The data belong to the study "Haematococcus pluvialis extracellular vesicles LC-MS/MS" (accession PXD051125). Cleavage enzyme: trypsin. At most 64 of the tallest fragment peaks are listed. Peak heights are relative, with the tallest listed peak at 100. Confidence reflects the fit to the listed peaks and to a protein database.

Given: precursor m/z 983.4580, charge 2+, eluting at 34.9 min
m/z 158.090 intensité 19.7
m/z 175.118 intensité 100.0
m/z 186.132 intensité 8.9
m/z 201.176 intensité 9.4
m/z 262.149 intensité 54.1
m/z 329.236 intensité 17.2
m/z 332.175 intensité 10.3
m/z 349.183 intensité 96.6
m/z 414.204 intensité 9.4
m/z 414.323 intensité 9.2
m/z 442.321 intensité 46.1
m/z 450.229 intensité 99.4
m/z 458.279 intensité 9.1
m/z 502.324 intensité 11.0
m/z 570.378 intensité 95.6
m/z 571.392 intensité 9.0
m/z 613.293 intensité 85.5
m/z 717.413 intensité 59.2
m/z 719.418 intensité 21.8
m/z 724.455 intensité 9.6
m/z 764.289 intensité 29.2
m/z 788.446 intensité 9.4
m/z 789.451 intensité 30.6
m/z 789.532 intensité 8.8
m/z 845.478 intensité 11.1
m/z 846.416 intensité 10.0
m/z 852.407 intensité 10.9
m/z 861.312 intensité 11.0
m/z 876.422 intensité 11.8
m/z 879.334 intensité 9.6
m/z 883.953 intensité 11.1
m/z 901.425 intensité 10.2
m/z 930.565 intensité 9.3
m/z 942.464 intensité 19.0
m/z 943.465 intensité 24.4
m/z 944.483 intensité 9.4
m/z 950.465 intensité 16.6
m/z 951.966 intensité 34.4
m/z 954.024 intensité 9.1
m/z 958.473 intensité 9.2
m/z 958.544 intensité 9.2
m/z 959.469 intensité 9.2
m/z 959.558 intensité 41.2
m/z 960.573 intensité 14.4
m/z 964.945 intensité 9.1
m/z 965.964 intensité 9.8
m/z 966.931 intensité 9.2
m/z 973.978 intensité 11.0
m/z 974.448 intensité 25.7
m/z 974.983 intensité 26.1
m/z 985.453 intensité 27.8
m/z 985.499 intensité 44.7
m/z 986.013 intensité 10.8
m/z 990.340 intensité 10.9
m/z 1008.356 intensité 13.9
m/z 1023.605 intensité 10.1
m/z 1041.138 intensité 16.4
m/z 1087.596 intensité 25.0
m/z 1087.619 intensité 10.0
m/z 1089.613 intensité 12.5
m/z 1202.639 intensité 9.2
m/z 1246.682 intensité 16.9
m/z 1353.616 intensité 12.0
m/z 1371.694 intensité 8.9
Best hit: [TMT6plex]-VLQM[Oxidation]AGIEDC[Trioxidation]YTSSR, probability 90%
Modifications: a TMT 6/10/11-plex tag on the N-terminus, oxidation on M4 and trioxidation on C10
Mass error: -0.4 ppm
Annotated peaks: 158.090 = y1-NH3, 175.118 = y1, 262.149 = y2, 329.236 = b1, 349.183 = y3, 414.323 = a2, 442.321 = b2, 450.229 = y4, 570.378 = b3, 613.293 = y5, 717.413 = b4, 724.455 = b5-CH4SO, 764.289 = y6, 788.446 = b5, 845.478 = b6, 861.312 = y7-H2O, 930.565 = a7, 958.544 = b7, 974.448 = parent-H2O(2+), 990.340 = y8-H2O, 1008.356 = y8, 1023.605 = b8-CH4SO, 1087.596 = b8, 1202.639 = b9, 1353.616 = b10